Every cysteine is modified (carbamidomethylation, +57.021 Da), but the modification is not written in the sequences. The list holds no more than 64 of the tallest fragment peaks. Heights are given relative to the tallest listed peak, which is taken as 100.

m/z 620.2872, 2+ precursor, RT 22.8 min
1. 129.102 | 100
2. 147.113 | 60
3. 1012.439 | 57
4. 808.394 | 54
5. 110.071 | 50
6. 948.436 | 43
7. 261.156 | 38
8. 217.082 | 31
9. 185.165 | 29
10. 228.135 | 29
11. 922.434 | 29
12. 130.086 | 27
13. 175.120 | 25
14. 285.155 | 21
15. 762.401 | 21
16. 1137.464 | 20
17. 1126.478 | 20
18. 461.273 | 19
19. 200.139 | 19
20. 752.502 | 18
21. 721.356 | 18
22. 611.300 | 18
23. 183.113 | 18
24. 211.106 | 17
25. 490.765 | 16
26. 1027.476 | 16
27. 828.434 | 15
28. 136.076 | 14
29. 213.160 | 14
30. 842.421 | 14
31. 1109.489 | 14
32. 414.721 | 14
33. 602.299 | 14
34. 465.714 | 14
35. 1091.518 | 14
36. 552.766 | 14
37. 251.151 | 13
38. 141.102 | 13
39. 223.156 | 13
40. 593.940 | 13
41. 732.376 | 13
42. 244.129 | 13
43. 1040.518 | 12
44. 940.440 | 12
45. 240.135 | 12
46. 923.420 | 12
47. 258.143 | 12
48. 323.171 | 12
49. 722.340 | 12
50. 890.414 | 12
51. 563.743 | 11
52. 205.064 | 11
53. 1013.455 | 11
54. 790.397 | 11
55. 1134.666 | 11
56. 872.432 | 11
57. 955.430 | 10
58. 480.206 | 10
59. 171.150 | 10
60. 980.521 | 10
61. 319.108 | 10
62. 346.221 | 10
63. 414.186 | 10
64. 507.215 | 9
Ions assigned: 147.113 y1 | 261.156 y2 | 461.273 y4 | 721.356 y6 | 808.394 y7 | 955.430 y8 | 1012.439 y9 | 1126.478 y10 | 563.743 y10++ | 228.135 b2 | 285.155 b3 | 129.102 y1-H2O | 130.086 y1-NH3 | 244.129 y2-NH3 | 211.106 b2-NH3 | 414.186 b4-H2O | 200.139 a2 | 319.108 internal NGM[Oxidation]
First choice: INGM[Oxidation]SMETVNK
Estimated confidence: near certain, 99%
Mods: oxidation on M4
Elemental formula: C49H86N14O19S2
Calculated mass: 1238.5635 Da
Precursor neutral mass: 1238.560 Da
Order not shown by the fragments: M6-E7, T8-V9

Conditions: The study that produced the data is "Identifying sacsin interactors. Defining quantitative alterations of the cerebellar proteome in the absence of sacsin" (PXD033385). The study's record names Homo sapiens and Mus musculus. Sample conditions: strain: C57BL/6; material: cerebellum; genotype: Sacs knockout; extract: whole tissue lysate (8 M urea); method: Orbitrap Exploris 480. Digest: trypsin. Fragmentation mode: HCD.